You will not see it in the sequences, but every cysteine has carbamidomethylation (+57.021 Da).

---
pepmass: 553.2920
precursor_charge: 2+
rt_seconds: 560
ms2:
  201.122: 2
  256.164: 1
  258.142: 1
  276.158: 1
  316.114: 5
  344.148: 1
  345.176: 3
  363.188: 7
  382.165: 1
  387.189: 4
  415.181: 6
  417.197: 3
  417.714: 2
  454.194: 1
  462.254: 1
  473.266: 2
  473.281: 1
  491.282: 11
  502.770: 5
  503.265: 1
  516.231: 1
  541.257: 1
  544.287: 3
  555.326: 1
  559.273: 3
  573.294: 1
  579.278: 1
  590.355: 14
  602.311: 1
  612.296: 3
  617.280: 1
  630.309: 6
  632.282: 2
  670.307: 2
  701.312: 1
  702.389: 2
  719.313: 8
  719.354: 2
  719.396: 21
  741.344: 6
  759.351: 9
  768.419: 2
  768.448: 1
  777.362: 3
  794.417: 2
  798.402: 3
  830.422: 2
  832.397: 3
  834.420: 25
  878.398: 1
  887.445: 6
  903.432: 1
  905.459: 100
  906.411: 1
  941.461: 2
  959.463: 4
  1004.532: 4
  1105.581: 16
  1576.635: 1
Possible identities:
* TVADEVKSEK	99%
PTMs: none; Calculated mass: 1104.5663 Da; Precursor error: +2.9 ppm; Share of listed intensity explained: 76%; Backbone bonds with an ion: 9 of 9; Observed mass: 1104.569 Da; Residues whose order the peaks leave open: none
Fragment ions: y2+ = 276.158 | y3+ = 363.188 | y4+ = 491.282 | y5+ = 590.355 | y6+ = 719.396 | y7+ = 834.420 | y7++ = 417.714 | y8+ = 905.459 | y9+ = 1004.532 | y9++ = 502.770 | b2+ = 201.122 | b4+ = 387.189 | b5+ = 516.231 | b8+ = 830.422 | b9+ = 959.463 | y2-H2O+ = 258.142 | y3-H2O+ = 345.176 | y4-H2O+ = 473.266 | y8-H2O+ = 887.445 | b9-H2O+ = 941.461 | parent-H2O++ = 544.287 | parent+ = 1105.581 | int. ADE = 316.114 | int. DEV = 344.148 | int. VADE = 415.181

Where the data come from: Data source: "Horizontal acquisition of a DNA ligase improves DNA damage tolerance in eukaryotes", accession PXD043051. The sample analysed here came from Adineta vaga. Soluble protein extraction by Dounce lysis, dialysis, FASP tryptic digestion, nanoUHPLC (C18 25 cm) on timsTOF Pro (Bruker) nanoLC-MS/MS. Digest: trypsin. Data acquired on timsTOF Pro.